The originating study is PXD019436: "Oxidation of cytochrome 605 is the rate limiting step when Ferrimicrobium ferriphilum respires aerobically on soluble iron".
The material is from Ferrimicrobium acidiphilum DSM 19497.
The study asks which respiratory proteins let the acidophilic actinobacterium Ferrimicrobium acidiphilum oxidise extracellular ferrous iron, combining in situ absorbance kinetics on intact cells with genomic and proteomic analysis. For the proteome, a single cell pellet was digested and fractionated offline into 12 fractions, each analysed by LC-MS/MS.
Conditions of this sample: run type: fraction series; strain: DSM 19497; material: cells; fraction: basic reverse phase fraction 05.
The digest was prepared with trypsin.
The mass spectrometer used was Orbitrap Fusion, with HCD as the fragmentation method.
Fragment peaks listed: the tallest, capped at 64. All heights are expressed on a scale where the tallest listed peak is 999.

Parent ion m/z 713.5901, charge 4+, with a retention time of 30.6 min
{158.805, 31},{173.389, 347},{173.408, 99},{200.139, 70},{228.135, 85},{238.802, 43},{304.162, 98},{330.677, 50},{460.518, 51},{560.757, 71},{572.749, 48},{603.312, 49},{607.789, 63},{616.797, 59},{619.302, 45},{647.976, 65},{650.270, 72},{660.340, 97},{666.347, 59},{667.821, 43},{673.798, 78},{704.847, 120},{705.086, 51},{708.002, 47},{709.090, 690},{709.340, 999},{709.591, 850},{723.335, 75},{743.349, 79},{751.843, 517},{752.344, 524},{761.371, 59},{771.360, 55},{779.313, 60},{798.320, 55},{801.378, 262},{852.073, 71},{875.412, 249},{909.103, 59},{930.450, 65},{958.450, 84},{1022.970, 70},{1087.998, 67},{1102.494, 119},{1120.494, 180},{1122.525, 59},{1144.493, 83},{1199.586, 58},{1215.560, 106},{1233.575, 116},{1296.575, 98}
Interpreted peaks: 304.16 = y2 +ER, 650.27 = y6, 779.31 = y7 +E, 1144.49 = y10 +HDL, 572.75 = y10^2+, 673.80 = y12^2+ +TT, 723.34 = y13^2+ +V, 751.84 = y14^2+ +G, 801.38 = y15^2+ +V, 958.45 = y19^2+, 1022.97 = y20^2+ +E, 875.41 = y25^3+, 228.14 = b2 +QV, 660.34 = b6-H2O, 330.68 = b6-H2O^2+, 1120.49 = b11-NH3, 560.76 = b11-NH3^2+, 1233.58 = b12-NH3, 616.80 = b12-H2O^2+, 200.14 = a2, 709.09 = parent-H2O^4+, 709.34 = parent-NH3^4+, 709.59 = parent-NH3^4+ iso1, 752.34 = y14^2+ iso1
Peptide candidates:
1) QVAELHEEGGSLVGVTTHDLESGSDER: probable, 90%
Modifications: none
Elemental formula: C117H187N35O48
Monoisotopic mass: 2850.3268 Da
Error: +1.6 ppm
Intensity explained: 73%
Backbone bonds with an ion: 11 of 26
Taxon: Ferrimicrobium acidiphilum
Observed mass: 2850.331 Da
Order not fixed by the main ion series: Q1-V2, A3-E7, G9-L12, H18-L20, S22-D25, E26-R27